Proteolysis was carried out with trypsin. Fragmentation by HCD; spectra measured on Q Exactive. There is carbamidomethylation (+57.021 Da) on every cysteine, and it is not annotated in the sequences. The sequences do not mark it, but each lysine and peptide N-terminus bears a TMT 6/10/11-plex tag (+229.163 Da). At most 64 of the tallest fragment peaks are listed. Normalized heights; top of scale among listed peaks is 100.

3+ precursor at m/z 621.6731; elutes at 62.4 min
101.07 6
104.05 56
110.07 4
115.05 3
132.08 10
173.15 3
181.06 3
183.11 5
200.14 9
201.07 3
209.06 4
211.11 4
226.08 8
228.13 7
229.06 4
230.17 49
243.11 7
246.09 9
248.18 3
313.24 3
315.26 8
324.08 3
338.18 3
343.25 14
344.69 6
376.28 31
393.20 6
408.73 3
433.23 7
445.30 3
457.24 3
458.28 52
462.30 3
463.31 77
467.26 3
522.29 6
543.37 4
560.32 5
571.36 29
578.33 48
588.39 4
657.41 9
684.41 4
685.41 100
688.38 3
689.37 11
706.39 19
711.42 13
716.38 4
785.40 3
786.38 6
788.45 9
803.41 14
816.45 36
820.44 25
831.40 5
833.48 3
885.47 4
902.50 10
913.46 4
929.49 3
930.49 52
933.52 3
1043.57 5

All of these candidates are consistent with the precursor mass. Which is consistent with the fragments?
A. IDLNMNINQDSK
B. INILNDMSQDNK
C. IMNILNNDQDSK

The peptide is IDLNMNINQDSK (A). Matches among the b and y ions: 14 for A, 4 for B and 5 for C.

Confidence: high, 99%
Assigned peaks:
| m/z | ion |
|---|---|
| 376.28 | y1 |
| 463.31 | y2 |
| 578.33 | y3 |
| 706.39 | y4 |
| 820.44 | y5 |
| 933.52 | y6 |
| 467.26 | y6^2+ |
| 343.25 | b1 |
| 458.28 | b2 |
| 571.36 | b3 |
| 685.41 | b4 |
| 816.45 | b5 |
| 930.49 | b6 |
| 1043.57 | b7 |
| 445.30 | y2-H2O |
| 560.32 | y3-H2O |
| 688.38 | y4-H2O |
| 689.37 | y4-NH3 |
| 344.69 | y4-H2O^2+ |
| 803.41 | y5-NH3 |
| 913.46 | b6-NH3 |
| 315.26 | a1 |
| 543.37 | a3 |
| 657.41 | a4 |
| 788.45 | a5 |
| 902.50 | a6 |
| 200.14 | LN-CO internal |
| 228.13 | LN internal |
| 243.11 | NQ internal |
| 246.09 | NM internal |
| 101.07 | immonium Q |
| 104.05 | immonium M |
| 230.17 | tag ion |